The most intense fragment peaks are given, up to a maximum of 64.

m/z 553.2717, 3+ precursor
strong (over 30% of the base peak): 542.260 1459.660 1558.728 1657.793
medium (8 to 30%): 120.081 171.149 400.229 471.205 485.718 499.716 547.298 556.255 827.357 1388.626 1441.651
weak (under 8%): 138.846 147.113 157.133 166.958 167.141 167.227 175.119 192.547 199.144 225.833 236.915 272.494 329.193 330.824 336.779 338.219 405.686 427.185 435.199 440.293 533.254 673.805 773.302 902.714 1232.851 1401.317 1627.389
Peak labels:
120.081 → F immonium
171.149 → a2
175.119 → y1
199.144 → b2
329.193 → y3
400.229 → y4
547.298 → y5
827.357 → b8
1388.626 → y13
1441.651 → y14-H2O
1459.660 → y14
1558.728 → y15
1657.793 → prec
Candidate: VVAALGYDNGIFAPGR + a calcium ion in place of two protons (+37.947 Da) (site open), probability 0.90

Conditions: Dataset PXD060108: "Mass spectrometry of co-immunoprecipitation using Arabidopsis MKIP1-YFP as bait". Sample organism: Arabidopsis thaliana. Sample details: strain: Col-0; extract: anti-YFP co-immunoprecipitate. Enzyme used for proteolysis: trypsin. Recorded on Q Exactive. Where isotope peaks gave a fragment's charge, it was converted to its singly charged m/z.